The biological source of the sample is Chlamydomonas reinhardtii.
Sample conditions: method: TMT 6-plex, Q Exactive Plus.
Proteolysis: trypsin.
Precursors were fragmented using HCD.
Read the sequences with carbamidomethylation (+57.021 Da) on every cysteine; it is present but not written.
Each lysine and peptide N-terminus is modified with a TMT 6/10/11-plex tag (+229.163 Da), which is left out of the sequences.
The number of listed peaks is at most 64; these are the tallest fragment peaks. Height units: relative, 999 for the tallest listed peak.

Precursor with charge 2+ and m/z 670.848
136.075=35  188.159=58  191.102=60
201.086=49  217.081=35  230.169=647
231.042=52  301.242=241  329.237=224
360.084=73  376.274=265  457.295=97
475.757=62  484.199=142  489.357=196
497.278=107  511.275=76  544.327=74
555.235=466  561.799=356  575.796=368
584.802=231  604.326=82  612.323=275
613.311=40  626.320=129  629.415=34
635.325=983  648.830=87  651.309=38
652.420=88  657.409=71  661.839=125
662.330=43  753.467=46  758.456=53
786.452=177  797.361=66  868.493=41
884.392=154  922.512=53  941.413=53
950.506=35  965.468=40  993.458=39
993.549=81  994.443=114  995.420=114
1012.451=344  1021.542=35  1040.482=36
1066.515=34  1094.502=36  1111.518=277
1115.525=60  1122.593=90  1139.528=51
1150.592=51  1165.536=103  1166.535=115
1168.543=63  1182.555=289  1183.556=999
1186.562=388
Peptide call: none found
Precursor neutral mass: 1339.681 Da